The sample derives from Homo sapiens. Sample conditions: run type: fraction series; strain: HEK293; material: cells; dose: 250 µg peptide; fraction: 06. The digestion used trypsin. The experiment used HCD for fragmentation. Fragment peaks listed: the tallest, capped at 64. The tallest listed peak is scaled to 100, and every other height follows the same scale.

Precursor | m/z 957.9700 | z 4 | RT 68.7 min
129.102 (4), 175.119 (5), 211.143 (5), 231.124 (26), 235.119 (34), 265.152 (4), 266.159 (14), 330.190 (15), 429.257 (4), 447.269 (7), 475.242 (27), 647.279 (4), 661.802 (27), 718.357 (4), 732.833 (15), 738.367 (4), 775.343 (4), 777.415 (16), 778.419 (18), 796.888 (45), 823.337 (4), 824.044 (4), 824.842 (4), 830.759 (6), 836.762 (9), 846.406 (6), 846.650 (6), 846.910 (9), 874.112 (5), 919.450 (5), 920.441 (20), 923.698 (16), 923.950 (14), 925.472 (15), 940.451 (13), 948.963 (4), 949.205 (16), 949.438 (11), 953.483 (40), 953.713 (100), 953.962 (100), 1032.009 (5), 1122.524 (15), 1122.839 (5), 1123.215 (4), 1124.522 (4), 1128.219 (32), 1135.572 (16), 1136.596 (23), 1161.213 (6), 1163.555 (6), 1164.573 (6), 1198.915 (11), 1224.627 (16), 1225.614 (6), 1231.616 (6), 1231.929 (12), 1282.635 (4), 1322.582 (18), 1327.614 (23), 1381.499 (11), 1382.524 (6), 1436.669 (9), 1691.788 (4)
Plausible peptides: {"HPLVPNQGDHSAHLPRPQQHFLPNQAHQGDHYR": "very likely"}
PTMs: none; Monoisotopic mass: 3827.8642 Da; Intensity explained: 53%; Protein: Angiomotin (AMOT, Q4VCS5); Measured neutral mass: 3827.851 Da
Assignments: {"y1+": 175.119, "b2+": 235.119, "b3-H2O+": 330.190, "b4-H2O+": 429.257, "b4+": 447.269, "y3+": 475.242, "y5+": 647.279, "y11++": 661.802, "y12++": 718.357, "y6+": 775.343, "y32++++": 923.698, "y32++++ M+1": 923.950, "b9-H2O+": 940.451, "p-H2O++++": 953.483, "p-NH3++++": 953.713, "p-NH3++++ M+1": 953.962, "y29+++": 1128.219, "y30+++": 1161.213, "y19++": 1163.555, "b31+++": 1164.573, "y31+++": 1198.915, "y11+": 1322.582, "y29++": 1691.788}